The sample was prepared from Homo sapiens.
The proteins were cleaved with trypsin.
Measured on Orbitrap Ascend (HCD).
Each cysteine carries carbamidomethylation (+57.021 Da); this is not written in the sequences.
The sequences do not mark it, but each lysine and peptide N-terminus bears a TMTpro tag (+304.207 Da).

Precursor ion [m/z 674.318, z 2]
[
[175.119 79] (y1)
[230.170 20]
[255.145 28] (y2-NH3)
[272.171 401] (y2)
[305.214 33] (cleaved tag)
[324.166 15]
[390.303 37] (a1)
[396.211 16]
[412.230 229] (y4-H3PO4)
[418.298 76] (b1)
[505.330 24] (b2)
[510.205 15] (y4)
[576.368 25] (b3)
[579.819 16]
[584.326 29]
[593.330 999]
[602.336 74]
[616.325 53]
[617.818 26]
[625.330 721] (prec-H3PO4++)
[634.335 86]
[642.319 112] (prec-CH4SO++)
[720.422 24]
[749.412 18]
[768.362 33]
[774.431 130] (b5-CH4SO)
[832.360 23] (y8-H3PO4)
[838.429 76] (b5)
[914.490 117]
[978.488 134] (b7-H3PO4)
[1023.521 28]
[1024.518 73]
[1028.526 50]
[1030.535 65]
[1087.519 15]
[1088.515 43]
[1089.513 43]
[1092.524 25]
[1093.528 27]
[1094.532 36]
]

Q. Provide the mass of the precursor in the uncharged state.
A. 1346.621 Da, from (m/z − 1.00728) × 2.

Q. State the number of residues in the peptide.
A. Peptide length = 9 residues.

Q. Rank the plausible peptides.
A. ISAM(+15.99)DAS(+79.97)PR - 99%

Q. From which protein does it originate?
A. 1-phosphatidylinositol 3-phosphate 5-kinase (PIKFYVE, Q9Y2I7), residues 1538 to 1546.

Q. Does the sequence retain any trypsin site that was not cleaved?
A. The peptide contains none.

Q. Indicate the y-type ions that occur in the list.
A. y1, y2 and y4.

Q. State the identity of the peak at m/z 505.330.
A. m/z 505.330 is b2: the first 2 residues (IS), charge 1+.